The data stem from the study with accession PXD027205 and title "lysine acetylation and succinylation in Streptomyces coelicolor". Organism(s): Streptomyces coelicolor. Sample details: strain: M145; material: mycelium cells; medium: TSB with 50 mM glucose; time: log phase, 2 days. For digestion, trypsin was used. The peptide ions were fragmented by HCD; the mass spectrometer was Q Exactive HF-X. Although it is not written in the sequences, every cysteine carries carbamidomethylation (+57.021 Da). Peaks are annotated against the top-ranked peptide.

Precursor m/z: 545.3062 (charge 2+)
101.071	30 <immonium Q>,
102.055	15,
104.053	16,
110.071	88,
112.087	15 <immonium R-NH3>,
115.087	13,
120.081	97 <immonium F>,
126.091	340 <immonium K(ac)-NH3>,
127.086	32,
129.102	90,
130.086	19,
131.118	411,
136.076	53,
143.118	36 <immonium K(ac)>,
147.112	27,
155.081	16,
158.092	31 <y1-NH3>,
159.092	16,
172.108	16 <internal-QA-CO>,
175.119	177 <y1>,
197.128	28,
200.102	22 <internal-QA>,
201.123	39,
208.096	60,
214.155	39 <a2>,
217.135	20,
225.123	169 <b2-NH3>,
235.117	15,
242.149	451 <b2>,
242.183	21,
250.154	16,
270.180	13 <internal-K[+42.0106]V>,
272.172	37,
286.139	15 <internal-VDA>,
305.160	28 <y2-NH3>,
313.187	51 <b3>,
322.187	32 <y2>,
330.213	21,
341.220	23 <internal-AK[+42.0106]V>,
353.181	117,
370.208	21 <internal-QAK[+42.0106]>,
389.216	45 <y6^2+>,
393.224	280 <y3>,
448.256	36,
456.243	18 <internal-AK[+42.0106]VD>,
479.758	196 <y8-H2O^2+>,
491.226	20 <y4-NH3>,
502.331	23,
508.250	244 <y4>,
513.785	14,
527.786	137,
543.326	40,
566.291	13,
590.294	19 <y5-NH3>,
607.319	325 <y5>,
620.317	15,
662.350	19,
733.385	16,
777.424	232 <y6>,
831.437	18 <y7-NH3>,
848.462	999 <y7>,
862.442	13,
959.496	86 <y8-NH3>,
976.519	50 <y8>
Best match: LQAK[+42.0106]VDAFR
Conf.: very high, 99%
Elemental formula: C49H80N14O14
Monoisotopic mass: 1088.5978 Da
Mass error: +0.0 ppm
Bonds covered: 8 of 8
Protein match: PspA/IM30 family protein (SCO2168, Q9S2R8)
Location: 117-125
Species: Streptomyces coelicolor
Observed mass: 1088.598 Da